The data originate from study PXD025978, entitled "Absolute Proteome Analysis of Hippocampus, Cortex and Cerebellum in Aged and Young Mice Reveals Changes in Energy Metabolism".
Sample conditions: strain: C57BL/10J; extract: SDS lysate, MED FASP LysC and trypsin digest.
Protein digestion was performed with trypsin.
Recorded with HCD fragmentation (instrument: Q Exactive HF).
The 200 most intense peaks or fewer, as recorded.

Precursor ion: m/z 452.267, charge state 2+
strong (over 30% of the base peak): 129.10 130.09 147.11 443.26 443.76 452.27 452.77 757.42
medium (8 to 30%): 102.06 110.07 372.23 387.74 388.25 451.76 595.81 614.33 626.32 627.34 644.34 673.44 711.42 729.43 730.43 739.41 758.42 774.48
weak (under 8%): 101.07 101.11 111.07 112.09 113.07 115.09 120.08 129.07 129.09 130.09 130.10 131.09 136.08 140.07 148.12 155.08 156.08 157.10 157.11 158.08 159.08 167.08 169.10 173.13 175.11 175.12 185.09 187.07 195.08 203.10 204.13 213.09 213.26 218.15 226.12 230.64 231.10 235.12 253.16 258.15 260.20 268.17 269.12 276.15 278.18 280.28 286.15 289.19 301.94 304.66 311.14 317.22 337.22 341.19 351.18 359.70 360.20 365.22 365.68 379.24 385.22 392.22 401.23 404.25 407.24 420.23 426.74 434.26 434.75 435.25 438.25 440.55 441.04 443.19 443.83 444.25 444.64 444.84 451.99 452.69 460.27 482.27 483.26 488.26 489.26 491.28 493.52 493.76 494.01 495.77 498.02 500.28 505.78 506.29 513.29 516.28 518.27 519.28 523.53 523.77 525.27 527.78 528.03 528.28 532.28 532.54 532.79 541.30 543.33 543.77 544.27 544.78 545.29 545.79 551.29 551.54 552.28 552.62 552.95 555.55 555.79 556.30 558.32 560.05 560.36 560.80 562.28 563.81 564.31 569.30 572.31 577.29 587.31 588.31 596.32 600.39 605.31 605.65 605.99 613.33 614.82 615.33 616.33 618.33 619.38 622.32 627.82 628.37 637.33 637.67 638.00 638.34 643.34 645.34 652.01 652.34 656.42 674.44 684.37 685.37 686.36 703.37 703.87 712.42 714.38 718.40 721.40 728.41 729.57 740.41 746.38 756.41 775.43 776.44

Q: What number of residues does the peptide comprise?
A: Length: 8 residues.

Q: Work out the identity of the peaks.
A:
- y1, 147.11
- y2, 260.20
- y3, 317.22
- y4, 404.25
- y6, 673.44
- y6++, 337.22
- y7, 774.48
- y7++, 387.74
- b2, 231.10
- b4, 500.28
- b5, 587.31
- b6, 644.34
- b7, 757.42
- y1-H2O, 129.10
- y1-NH3, 130.09
- y5-NH3, 543.33
- b2-H2O, 213.09
- b4-H2O, 482.27
- b4-NH3, 483.26
- b5-H2O, 569.30
- b6-H2O, 626.32
- b7-H2O, 739.41
- a1, 102.06
- a2, 203.10
- a7, 729.43
- precursor-H2O++, 443.26
- precursor++, 452.27
- int. SGL, 258.15
- K immonium, 101.11
- R-NH3 immonium, 112.09
- y1-H2O iso1, 130.10
- y1-NH3 iso1, 131.09
- y1 iso1, 148.12
- y7++ iso1, 388.25
- precursor-H2O++ iso1, 443.76
- precursor++ iso1, 452.77
- b6 iso1, 645.34
- y6 iso1, 674.44
- a7 iso1, 730.43
- b7-H2O iso1, 740.41
- b7 iso1, 758.42

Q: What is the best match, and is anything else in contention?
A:
#1 ETIRSGLK 99%

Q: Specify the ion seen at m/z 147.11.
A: That peak, m/z 147.11, is y1: the last residue (K), charge 1+.

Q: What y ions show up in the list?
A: y1, y2, y3, y4, y6 and y7.

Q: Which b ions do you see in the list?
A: b2, b4, b5, b6 and b7.

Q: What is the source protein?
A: D-beta-hydroxybutyrate dehydrogenase, mitochondrial (Bdh1, Q80XN0), residues 125 to 132.